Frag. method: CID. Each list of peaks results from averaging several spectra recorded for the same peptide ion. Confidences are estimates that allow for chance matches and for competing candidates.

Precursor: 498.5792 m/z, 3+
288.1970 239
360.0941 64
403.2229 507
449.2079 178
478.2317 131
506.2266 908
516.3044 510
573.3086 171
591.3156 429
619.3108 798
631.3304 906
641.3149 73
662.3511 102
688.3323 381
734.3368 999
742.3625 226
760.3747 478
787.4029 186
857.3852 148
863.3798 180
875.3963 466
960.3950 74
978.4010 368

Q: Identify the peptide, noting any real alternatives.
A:
1. RYEGLDEDIDLR, 0.99

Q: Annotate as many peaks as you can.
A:
288.1970  y2
360.0941  internal DED
403.2229  y3
449.2079  b3
478.2317  a4
506.2266  b4
516.3044  y4
591.3156  a5
619.3108  b5
631.3304  y5
734.3368  b6
742.3625  y6-18
760.3747  y6
857.3852  y7-18
863.3798  b7
875.3963  y7
960.3950  b8-18
978.4010  b8

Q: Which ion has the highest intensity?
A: mz=734.3368; ion=b6; description=the first 6 residues (RYEGLD), charge 1+

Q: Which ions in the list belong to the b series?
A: b3, b4, b5, b6, b7 and b8.